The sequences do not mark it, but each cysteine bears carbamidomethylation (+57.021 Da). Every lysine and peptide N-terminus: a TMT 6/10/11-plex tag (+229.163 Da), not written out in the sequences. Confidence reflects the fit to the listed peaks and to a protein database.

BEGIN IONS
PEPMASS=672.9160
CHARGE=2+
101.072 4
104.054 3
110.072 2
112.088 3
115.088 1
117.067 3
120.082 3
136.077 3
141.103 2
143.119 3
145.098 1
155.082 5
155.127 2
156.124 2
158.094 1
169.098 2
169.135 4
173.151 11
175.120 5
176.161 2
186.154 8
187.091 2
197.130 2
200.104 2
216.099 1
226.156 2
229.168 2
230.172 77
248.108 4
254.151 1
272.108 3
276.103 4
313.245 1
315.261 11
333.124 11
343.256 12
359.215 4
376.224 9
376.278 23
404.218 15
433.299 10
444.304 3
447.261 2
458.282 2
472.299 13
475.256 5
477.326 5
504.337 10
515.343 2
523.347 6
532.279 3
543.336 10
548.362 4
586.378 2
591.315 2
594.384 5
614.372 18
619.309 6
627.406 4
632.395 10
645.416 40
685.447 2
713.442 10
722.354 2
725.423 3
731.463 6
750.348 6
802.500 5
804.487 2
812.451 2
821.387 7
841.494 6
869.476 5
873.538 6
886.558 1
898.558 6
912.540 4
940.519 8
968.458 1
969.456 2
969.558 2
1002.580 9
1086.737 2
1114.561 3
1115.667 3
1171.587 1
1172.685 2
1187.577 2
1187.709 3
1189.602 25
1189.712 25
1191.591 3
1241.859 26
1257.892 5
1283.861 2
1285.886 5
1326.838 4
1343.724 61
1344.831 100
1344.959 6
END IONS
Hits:
1) IEAAVQAGK (0.99)
Modified residues: only the fixed ones; Formula: C54[13C]8H107N13[15N]2O17; Calculated monoisotopic mass: 1343.8178 Da; Mass error: -0.3 ppm; Protein match: Nitrous-oxide reductase (nosZ, Q59105); Protein positions: 296-304; Measured neutral mass: 1343.817 Da; Residues whose order the peaks leave open: none
Fragment annotation:
| m/z | ion |
|---|---|
| 101.072 | imm. Q |
| 230.172 | cleaved tag |
| 315.261 | a1 |
| 343.256 | b1 |
| 376.278 | y1 |
| 433.299 | y2 |
| 444.304 | a2 |
| 472.299 | b2 |
| 504.337 | y3 |
| 515.343 | a3 |
| 543.336 | b3 |
| 586.378 | a4 |
| 614.372 | b4 |
| 632.395 | y4 |
| 685.447 | a5 |
| 713.442 | b5 |
| 731.463 | y5 |
| 802.500 | y6 |
| 841.494 | b6 |
| 873.538 | y7 |
| 912.540 | b7 |
| 969.558 | b8 |
| 1002.580 | y8 |
| 1344.831 | p |

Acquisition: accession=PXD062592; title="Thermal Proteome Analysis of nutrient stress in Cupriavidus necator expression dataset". Derived from Cupriavidus necator H16. Recorded for this sample: strain: H16; material: cells. Protease: trypsin. Source instrument: Q Exactive. Fragments with a clear isotope pattern were recalculated as singly charged ions.